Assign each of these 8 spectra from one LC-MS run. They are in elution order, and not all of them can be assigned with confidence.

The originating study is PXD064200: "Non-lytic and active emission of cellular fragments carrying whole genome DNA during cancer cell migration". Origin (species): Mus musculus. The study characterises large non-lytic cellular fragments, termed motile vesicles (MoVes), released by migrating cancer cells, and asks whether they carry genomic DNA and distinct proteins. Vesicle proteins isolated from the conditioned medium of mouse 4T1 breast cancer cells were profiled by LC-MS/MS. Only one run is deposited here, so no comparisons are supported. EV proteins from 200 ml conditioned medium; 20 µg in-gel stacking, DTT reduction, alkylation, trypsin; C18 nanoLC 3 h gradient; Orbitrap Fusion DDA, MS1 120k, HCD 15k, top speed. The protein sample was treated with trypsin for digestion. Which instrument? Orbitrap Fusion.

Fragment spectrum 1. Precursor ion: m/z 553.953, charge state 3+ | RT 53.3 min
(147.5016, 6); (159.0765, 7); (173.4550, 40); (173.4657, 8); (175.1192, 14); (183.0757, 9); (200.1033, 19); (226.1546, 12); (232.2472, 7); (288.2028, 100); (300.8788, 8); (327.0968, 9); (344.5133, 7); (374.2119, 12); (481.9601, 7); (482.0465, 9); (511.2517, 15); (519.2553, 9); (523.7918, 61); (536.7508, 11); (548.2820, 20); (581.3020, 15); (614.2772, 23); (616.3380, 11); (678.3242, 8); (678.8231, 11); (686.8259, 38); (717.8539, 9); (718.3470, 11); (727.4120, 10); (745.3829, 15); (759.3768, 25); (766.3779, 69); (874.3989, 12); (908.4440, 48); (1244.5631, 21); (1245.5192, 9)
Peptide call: KPGTN(deam)DYRPVQDLR
Match probability: 95%
Elemental formula: C71H114N22O24
Share of listed intensity explained: 57%
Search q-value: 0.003
Assigned peaks: y1 = 175.1192 | y2 = 288.2028 | y6 = 727.4120 | y8^2 = 523.7918 | y9^2 = 581.3020 | y12^2 = 717.8539 | y13^2 = 766.3779 | y13^3 = 511.2517 | b2 = 226.1546 | b6 = 614.2772 | b12^2 = 686.8259 | b12-NH3^2 = 678.3242 | p-NH3^3 = 548.2820 | int(GT) = 159.0765 | b12-NH3^2+i = 678.8231

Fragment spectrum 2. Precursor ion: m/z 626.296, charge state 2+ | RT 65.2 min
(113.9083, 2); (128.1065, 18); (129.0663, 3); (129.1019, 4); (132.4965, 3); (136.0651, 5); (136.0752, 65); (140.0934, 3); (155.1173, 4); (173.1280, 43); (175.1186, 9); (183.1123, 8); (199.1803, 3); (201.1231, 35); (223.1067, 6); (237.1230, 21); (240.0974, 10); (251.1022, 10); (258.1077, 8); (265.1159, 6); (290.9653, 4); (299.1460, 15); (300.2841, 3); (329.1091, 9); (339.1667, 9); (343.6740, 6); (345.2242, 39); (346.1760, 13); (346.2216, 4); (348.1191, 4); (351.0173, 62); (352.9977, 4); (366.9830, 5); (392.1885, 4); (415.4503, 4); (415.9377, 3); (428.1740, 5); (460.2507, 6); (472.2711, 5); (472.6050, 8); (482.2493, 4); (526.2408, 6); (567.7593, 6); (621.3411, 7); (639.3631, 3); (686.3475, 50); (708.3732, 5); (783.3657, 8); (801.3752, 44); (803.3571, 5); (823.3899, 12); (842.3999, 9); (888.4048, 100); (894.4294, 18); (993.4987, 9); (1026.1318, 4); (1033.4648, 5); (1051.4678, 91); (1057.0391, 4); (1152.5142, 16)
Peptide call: VTYSS(fo)PEDGIR
Match probability: 90%
Elemental formula: C53H82N14O21
Share of listed intensity explained: 67%
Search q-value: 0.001
Assigned peaks: y1 = 175.1186 | y3 = 345.2242 | y4 = 460.2507 | y6 = 686.3475 | y6^2 = 343.6740 | y7 = 801.3752 | y8 = 888.4048 | y9 = 1051.4678 | y9^2 = 526.2408 | y10 = 1152.5142 | b2 = 201.1231 | y7-H2O = 783.3657 | y7-H2O^2 = 392.1885 | y9-H2O = 1033.4648 | y10-H2O^2 = 567.7593 | b2-H2O = 183.1123 | b3-H2O = 346.1760 | a2 = 173.1280 | int(YS-CO) = 223.1067 | int(TY-CO) = 237.1230 | int(YS) = 251.1022 | int(TY) = 265.1159 | imm. Y = 136.0752

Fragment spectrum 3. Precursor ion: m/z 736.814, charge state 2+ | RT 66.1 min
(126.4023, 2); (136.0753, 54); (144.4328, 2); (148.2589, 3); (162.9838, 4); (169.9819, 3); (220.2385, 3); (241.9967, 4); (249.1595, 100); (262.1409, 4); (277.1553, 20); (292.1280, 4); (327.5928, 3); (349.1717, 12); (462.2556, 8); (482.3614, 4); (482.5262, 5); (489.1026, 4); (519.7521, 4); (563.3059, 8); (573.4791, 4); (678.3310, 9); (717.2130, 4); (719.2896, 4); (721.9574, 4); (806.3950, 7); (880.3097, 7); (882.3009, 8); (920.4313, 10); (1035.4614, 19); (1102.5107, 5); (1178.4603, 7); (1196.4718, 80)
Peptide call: YIC(cm)DNQDTISS(fo)K
Match probability: 85%
Also possible: YIC(cm)DNQDTIS(fo)SK (confidence 5%)
Same sequence; the site is what is uncertain.
Elemental formula: C60H93N15O26S
Share of listed intensity explained: 81%
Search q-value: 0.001
Assigned peaks (first sequence): y2 = 262.1409 | y3 = 349.1717 | y4 = 462.2556 | y5 = 563.3059 | y6 = 678.3310 | y7 = 806.3950 | y8 = 920.4313 | y9 = 1035.4614 | y10 = 1196.4718 | b2 = 277.1553 | y10-H2O = 1178.4603 | a2 = 249.1595 | imm. Y = 136.0753

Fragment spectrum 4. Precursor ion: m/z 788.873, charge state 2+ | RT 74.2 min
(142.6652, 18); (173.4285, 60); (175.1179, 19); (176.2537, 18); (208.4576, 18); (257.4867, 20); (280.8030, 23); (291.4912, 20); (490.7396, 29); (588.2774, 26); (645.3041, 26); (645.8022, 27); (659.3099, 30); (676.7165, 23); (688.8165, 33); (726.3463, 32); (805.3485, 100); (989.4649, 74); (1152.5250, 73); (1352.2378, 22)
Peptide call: TVSHYAIGEEWER
Match probability: 99%
Elemental formula: C70H101N19O23
Share of listed intensity explained: 59%
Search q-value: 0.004
Assigned peaks: y1 = 175.1179 | y6 = 805.3485 | y8 = 989.4649 | y9 = 1152.5250 | y10^2 = 645.3041 | y11^2 = 688.8165 | b5 = 588.2774 | b6 = 659.3099 | y10^2+i = 645.8022

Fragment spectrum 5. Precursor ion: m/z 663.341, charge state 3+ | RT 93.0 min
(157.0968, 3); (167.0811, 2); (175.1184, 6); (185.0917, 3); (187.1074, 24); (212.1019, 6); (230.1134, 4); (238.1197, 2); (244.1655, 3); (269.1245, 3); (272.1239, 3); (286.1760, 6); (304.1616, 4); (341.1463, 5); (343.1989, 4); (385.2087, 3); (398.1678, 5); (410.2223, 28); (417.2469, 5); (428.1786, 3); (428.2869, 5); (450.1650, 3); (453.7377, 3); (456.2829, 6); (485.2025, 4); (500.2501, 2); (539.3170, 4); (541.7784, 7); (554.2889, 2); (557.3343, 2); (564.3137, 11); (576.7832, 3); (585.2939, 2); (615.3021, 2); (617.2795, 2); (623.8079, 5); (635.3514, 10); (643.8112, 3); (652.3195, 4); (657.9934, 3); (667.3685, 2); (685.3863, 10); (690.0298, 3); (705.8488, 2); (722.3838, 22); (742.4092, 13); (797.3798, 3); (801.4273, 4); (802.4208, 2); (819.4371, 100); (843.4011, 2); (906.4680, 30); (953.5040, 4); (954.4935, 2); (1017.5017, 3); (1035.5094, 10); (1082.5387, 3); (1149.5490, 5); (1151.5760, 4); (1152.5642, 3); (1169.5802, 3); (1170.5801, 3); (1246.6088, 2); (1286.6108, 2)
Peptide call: VK(cm)GITQGPNESPSAFLER
Match probability: 70%
Also possible: something unlisted (confidence 30%)
Assigned peaks: y1 = 175.1184 | y2 = 304.1616 | y3 = 417.2469 | y4 = 564.3137 | y5 = 635.3514 | y6 = 722.3838 | y7 = 819.4371 | y7^2 = 410.2223 | y8 = 906.4680 | y8^2 = 453.7377 | y9 = 1035.5094 | y10 = 1149.5490 | y11 = 1246.6088 | y11^2 = 623.8079 | y12^2 = 652.3195 | b2 = 286.1760 | b3 = 343.1989 | b4 = 456.2829 | b5 = 557.3343 | b6 = 685.3863 | b7 = 742.4092 | b9 = 953.5040 | b10 = 1082.5387 | b10^2 = 541.7784 | b11 = 1169.5802 | b11^2 = 585.2939 | y7-H2O = 801.4273 | y9-H2O = 1017.5017 | y12-NH3 = 1286.6108 | y12-NH3^2 = 643.8112 | b5-H2O = 539.3170 | b11-H2O = 1151.5760 | b11-NH3 = 1152.5642 | b11-NH3^2 = 576.7832 | a4 = 428.2869 | int(SP-CO) = 157.0968 | int(SP-H2O) = 167.0811 | int(SP) = 185.0917 | int(PN) = 212.1019 | int(TQ) = 230.1134 | int(GPN) = 269.1245 | int(SPS) = 272.1239 | int(PNE) = 341.1463 | int(GPNE) = 398.1678 | int(PNES) = 428.1786 | b11+i = 1170.5801

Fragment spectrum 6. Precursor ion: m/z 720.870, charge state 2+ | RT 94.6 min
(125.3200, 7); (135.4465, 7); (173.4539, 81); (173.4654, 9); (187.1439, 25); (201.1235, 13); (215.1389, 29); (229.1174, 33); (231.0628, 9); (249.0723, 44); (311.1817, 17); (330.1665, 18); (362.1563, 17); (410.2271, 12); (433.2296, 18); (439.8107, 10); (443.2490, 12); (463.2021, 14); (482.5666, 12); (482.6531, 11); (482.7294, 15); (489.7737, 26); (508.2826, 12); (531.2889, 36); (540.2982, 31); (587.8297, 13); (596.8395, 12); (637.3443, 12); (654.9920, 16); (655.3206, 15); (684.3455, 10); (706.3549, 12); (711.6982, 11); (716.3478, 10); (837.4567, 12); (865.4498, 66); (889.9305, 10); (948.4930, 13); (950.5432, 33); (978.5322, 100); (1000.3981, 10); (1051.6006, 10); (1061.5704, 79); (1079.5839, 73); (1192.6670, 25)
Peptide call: GPRPQTS(fo)LLTLDD
Match probability: 80%
Also possible: something unlisted (confidence 20%)
Assigned peaks: y2 = 249.0723 | y3 = 362.1563 | y4 = 463.2021 | b3 = 311.1817 | b6 = 637.3443 | b8 = 865.4498 | b8^2 = 433.2296 | b9 = 978.5322 | b9^2 = 489.7737 | b10 = 1079.5839 | b10^2 = 540.2982 | b11 = 1192.6670 | b11^2 = 596.8395 | y2-H2O = 231.0628 | b10-H2O = 1061.5704 | b10-H2O^2 = 531.2889 | b11-H2O^2 = 587.8297 | a8 = 837.4567 | a9 = 950.5432 | int(LT-CO) = 187.1439 | int(S(fo)L-CO) = 201.1235 | int(LT) = 215.1389 | int(S(fo)L) = 229.1174 | int(TS(fo)L) = 330.1665 | int(TS(fo)LL) = 443.2490

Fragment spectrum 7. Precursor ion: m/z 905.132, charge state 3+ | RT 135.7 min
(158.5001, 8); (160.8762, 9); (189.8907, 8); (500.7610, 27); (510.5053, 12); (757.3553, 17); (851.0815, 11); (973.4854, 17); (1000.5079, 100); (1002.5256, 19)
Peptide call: SANPASQAFVLVDASAALPPDGNLYPK
Match probability: 60%
Also possible: something unlisted (confidence 40%)
Assigned peaks: y9 = 1000.5079 | y9^2 = 500.7610 | b10 = 973.4854

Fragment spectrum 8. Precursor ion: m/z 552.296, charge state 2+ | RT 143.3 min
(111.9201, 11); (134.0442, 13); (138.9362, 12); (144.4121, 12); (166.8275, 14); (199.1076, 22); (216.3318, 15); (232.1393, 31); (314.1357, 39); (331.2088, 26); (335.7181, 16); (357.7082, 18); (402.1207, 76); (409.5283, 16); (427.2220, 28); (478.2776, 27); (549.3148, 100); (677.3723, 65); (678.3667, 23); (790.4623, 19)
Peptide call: (fo)-IGDLQAFVGR
Match probability: 90%
Elemental formula: C49H78N14O15
Share of listed intensity explained: 61%
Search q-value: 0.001
Assigned peaks: y2 = 232.1393 | y3 = 331.2088 | y4 = 478.2776 | y5 = 549.3148 | y6 = 677.3723 | y7 = 790.4623 | b2 = 199.1076 | b3 = 314.1357 | b4 = 427.2220